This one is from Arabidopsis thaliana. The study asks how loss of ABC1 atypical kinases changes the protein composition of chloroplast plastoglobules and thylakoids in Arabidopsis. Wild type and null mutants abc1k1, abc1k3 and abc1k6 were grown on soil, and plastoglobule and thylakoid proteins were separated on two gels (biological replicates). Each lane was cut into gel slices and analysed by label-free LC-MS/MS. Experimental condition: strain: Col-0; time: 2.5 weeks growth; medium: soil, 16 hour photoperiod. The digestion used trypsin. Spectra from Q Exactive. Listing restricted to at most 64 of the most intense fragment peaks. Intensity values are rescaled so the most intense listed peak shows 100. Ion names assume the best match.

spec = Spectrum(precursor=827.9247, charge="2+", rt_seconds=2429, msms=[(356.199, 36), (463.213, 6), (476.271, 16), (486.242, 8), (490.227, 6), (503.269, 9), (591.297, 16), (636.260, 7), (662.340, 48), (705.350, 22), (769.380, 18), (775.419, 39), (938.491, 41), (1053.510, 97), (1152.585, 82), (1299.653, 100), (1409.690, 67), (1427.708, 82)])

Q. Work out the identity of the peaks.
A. 476.271 -> y4; 591.297 -> y5; 662.340 -> y6; 775.419 -> y7; 938.491 -> y8; 1053.510 -> y9; 1152.585 -> y10; 1299.653 -> y11; 1427.708 -> y12; 356.199 -> b3; 503.269 -> b4; 1409.690 -> y12-H2O; 705.350 -> y12-H2O(2+); 769.380 -> y13-H2O(2+); 486.242 -> b4-NH3

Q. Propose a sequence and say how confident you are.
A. VQQFVDYIADLESK
Certainty: near certain, 99%

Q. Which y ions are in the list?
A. y4, y5, y6, y7, y8, y9, y10, y11 and y12.

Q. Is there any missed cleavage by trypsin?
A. It has none.

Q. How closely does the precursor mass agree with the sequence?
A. Calc. m/z 827.9198, error +5.9 ppm.